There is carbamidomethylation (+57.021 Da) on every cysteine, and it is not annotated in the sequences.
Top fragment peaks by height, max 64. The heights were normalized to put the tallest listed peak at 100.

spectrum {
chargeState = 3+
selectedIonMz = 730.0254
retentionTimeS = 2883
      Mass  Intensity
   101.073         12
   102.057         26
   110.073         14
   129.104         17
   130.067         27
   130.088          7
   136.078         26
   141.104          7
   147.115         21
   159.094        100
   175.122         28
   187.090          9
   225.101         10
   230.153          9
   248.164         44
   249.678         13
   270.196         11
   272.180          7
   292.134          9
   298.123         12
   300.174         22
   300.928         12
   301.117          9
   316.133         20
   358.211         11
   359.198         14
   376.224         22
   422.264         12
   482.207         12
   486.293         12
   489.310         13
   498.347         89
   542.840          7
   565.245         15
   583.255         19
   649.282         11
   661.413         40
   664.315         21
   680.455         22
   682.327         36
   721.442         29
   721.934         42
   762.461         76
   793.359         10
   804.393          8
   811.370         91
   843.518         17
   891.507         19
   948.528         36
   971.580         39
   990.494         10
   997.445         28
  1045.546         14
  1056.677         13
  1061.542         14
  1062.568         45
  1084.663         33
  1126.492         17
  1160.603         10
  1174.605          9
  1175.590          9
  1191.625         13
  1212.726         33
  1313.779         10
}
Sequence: HSQETVEWENGETYPLIR
Posterior probability: 0.99
Modifications: none
Formula: C96H142N26O33
Error: +14.2 ppm
Explained intensity: 61%
Cleavages seen: 13 of 17
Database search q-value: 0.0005
From protein: Large ribosomal subunit protein bL31B (rpmE2, A0A2R7ZVL2)
Taxon: Carnobacterium divergens
Identified fragments:
175.12,y1
498.35,y4
249.68,y4 2+
661.41,y5
762.46,y6
891.51,y7
948.53,y8
1062.57,y9
1191.63,y10
225.10,b2
482.21,b4
583.26,b5
292.13,b5 2+
682.33,b6
811.37,b7
997.45,b8
1126.49,b9
649.28,b11 2+
270.20,y2-H2O
1045.55,y9-NH3
565.25,b5-H2O
664.32,b6-H2O
793.36,b7-H2O
298.12,int EW-H2O
301.12,int ENG
316.13,int EW
101.07,imm(Q)
102.06,imm(E)
110.07,imm(H)
136.08,imm(Y)
159.09,imm(W)

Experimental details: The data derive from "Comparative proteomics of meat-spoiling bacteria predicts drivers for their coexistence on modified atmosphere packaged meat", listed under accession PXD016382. Recorded for this sample: material: bacterial cells; medium: meat simulation medium; time: exponential growth phase. Proteins were cut into peptides with trypsin. Acquired on Q Exactive HF-X with HCD.